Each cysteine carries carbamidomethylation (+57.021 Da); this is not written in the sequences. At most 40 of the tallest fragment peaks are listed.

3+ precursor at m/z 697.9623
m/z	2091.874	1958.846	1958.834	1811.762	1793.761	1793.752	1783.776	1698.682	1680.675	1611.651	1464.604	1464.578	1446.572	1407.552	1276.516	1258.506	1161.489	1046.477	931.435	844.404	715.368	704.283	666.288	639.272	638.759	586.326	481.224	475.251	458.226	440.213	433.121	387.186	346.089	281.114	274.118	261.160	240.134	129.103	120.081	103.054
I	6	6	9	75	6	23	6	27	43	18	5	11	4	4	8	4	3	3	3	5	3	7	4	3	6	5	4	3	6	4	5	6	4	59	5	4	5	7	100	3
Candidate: KEEAKEESDDDMGFSLFD (confidence 99%)
Mods: none
Mass error: +1.2 ppm
Explained intensity: 92%
Cleavages seen: 15 of 17
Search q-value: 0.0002
Ion assignments: 120.081 [imm F], 1811.762 [b16], 281.114 [y2], 1680.675 [b15-18], 1698.682 [b15], 1793.752 [b16-18], 1611.651 [b14], 1464.578 [b13], 1958.834 [b17], 1276.516 [b11], 704.283 [b12^2], 1783.776 [a16], 2091.874 [p], 458.226 [b4], 387.186 [b3], 638.759 [b11^2], 844.404 [b7], 586.326 [b5], 433.121 [int. SDDD], 240.134 [b2-18], 1258.506 [b11-18], 481.224 [y4], 1407.552 [b12], 1446.572 [b13-18], 440.213 [b4-18], 261.160 [int. LF], 346.089 [int. DDD], 1046.477 [b9], 931.435 [b8], 1161.489 [b10], 715.368 [b6]

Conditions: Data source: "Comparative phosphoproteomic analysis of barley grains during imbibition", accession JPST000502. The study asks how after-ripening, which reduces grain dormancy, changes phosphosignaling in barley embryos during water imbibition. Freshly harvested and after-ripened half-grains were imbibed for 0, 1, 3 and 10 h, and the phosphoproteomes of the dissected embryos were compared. Sample conditions: organism: Hordeum vulgare; strain: Golden Promise; material: embryo; extract: phosphopeptide enrichment (HAMMOC, titania). The proteins underwent trypsin digestion. Which instrument? TripleTOF 5600.